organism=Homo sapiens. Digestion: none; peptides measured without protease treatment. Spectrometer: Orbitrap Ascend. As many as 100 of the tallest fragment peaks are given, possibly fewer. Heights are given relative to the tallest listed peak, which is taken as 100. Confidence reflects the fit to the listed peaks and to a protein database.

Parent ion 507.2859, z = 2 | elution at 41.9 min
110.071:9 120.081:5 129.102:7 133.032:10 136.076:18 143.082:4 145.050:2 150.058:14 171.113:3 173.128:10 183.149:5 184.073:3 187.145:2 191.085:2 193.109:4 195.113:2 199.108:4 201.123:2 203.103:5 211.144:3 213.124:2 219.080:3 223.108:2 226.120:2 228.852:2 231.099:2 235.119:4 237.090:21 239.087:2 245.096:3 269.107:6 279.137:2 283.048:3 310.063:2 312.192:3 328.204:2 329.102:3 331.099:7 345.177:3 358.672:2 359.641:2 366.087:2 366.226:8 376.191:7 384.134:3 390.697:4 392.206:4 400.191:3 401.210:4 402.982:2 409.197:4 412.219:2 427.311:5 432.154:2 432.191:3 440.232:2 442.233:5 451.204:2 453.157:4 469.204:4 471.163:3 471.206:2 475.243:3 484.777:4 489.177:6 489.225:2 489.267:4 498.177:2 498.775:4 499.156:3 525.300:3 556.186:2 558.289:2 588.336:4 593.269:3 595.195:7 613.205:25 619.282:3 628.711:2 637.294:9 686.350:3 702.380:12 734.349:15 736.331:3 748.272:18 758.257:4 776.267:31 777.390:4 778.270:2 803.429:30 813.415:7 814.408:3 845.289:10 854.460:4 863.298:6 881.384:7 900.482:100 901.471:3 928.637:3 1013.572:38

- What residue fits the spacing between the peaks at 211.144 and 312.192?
  The distance between the peaks is 101.048, which fits the residue mass of threonine (T), 101.048.

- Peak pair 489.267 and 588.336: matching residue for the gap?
  The spacing comes out at 99.069. That corresponds to valine (V), residue mass 99.068.

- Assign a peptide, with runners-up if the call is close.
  {"LPTNVKDQV": 0.98}

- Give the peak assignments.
  y(4) 489.267, y(5) 588.336, y(6) 702.380, y(7) 803.429, y(8) 900.482, b(2) 211.144, b(3) 312.192, b(5) 525.300, y(8)-NH3²⁺ 442.233, b(8)-NH3²⁺ 440.232, a(2) 183.149, p-NH3²⁺ 498.775, int PTNV 412.219
Likely co-fragmented peptide: HMDDGGYSM (2+, m/z 506.68): y(1) 150.058, y(2) 237.090, b(2) 269.107, b(3) 384.134, b(5) 556.186, b(6) 613.205, b(7) 776.267, b(8) 863.298